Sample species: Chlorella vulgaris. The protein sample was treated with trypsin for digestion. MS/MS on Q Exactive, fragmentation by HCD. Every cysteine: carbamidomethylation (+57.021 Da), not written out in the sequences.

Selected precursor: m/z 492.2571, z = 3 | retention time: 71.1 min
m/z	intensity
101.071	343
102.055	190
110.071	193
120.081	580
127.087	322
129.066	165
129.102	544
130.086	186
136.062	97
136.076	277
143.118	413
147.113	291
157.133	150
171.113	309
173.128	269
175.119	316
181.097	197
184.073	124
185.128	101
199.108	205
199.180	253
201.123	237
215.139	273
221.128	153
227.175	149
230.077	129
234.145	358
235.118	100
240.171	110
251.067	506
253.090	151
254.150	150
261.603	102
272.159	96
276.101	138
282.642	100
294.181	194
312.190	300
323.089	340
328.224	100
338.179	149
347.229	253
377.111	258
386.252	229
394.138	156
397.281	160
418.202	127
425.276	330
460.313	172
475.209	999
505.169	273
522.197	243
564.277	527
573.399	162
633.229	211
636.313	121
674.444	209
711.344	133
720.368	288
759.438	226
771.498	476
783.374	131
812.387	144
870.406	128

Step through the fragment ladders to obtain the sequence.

The precursor m/z of 492.2571 at charge 3+ translates to a neutral mass of 1473.749 Da.

From the C-terminus, the y series, with water plus one proton (19.018) as its origin:
y1 147.113: +128.095 = K
y2 234.145: +87.032 = S
y3 347.229: +113.084 = L/I
y4 460.313: +113.084 = L/I
y5 573.399: +113.086 = L/I
y6 674.444: +101.045 = T
y7 771.498: +97.054 = P
From the final y ion to the full peptide (MH+): 703.26 = residues left unassigned

From the N-terminus, the b series, with one proton (1.007) as its origin:
b2 230.077: +229.070 = possibly D + N (order not shown)
b3 377.111: +147.034 = M(+15.99)
b4 505.169: +128.058 = Q
b5 633.229: +128.060 = Q

b 633.229 plus y 771.498 differs from the neutral mass plus two protons by 71.04 = A

So far the sequence reads [gap 229.070]M(+15.99)QQAPTLLLSK, with masses in place of the unread parts. L = Leu or Ile.

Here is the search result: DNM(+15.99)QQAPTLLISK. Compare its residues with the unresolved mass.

- DN: calculated 229.070, observed 229.070
The peptide's calculated mass is 1473.750 Da.

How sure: secure, 99%
What each peak is:
immonium Q 101.07
y1-H2O 129.10
y1-NH3 130.09
y1 147.11
b2 230.08
y2 234.15
internal-PTL-H2O 294.18
internal-PTL 312.19
internal-TLL 328.22
y3 347.23
b3 377.11
y7^2 386.25
internal-PTLL 425.28
y4 460.31
b4 505.17
y5 573.40
b5 633.23
y6 674.44
y7 771.50